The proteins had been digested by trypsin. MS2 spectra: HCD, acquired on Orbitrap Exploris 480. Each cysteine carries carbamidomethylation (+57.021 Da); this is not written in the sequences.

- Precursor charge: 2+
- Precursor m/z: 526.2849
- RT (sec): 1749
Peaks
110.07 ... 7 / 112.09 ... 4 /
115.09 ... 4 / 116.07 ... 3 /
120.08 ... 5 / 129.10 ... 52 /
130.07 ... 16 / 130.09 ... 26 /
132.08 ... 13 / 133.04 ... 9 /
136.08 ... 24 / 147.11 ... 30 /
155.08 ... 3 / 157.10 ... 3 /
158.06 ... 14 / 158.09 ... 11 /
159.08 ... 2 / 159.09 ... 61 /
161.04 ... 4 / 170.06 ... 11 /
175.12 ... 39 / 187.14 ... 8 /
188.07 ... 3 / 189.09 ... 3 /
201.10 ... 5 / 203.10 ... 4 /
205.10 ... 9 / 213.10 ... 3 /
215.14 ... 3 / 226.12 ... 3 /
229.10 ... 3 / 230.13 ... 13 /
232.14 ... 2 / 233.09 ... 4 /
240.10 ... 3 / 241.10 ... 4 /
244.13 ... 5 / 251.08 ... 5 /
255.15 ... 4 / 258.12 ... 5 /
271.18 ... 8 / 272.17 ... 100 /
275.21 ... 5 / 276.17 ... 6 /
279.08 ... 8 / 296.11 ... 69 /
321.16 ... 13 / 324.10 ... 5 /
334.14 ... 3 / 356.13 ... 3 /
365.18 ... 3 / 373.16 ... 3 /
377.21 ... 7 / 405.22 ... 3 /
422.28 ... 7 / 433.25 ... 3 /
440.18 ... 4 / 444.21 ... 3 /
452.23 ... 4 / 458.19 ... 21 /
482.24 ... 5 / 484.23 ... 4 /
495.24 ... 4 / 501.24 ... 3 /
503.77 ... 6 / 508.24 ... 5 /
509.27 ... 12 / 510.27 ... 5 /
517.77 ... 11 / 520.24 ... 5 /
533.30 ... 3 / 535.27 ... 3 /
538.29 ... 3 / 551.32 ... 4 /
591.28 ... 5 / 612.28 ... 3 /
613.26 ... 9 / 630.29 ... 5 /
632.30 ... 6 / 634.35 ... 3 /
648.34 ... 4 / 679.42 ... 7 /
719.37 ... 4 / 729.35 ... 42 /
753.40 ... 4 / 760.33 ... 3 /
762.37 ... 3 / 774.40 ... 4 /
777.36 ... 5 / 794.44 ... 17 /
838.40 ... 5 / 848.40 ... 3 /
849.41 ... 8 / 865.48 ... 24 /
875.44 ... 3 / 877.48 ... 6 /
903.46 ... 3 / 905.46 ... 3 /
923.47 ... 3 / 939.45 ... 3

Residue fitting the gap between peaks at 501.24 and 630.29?
Spacing 129.05 -> glutamate (E), residue mass 129.04.

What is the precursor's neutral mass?
The value is 1050.555 Da, the product of (m/z − 1.00728) and 2.

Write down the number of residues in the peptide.
The peptide has 8 residues.

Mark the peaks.
y1 147.11, y2 275.21, y3 422.28, y4 551.32, y5 679.42, y6 794.44, y7 865.48, y7(2+) 433.25, b2 258.12, b4 501.24, b5 630.29, b6 777.36, b7 905.46, y1-H2O 129.10, y1-NH3 130.09, y4-H2O 533.30, b4-NH3 484.23, b5-H2O 612.28, b5-NH3 613.26, b6-NH3 760.33, a2 230.13, parent-NH3(2+) 517.77, KEF internal 405.22, ADKE internal 444.21, DKEF internal 520.24, F immonium 120.08, W immonium 159.09

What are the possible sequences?
WADKEFKK, confident, 99%